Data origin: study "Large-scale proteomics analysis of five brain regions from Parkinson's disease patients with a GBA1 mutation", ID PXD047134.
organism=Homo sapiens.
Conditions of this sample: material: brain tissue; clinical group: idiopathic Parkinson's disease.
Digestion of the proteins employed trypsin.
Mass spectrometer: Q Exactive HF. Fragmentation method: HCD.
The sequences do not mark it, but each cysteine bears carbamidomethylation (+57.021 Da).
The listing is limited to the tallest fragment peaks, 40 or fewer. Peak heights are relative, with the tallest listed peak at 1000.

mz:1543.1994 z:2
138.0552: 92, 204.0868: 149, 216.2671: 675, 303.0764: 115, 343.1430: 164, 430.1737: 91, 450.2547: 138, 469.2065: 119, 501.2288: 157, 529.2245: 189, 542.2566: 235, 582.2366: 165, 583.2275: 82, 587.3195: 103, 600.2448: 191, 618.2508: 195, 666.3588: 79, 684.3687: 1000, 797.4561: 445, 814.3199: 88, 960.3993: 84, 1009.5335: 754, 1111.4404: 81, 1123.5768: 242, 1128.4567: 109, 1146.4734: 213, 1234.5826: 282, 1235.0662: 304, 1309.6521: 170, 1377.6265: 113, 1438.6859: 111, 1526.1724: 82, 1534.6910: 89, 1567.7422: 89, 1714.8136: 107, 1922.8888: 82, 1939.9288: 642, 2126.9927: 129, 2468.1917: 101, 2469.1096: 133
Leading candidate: STSGPGMPMNWPQFEEWNPDLPHTTTK (near certain, 99%)
Modifications: none
Molecular formula: C137H197N35O43S2
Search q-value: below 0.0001
Protein match: Protein kinase C and casein kinase substrate in neurons protein 1 (PACSIN1, Q9BY11)
Position in protein: 289-315
Ions assigned: 343.1430: int PMN, 430.1737: int EWN, 450.2547: y_4, 469.2065: b_6-H2O, 529.2245: int PMNW, 587.3195: y_5, 600.2448: b_7-H2O, 618.2508: b_7, 666.3588: y_6-H2O, 684.3687: y_6, 797.4561: y_7, 960.3993: b_10, 1009.5335: y_9, 1123.5768: y_10, 1128.4567: b_11-H2O, 1146.4734: b_11, 1234.5826: y_20²⁺, 1309.6521: y_11, 1438.6859: y_12, 1534.6910: precursor-NH3²⁺, 1567.7422: y_13, 1714.8136: y_14, 1922.8888: y_16-NH3, 1939.9288: y_16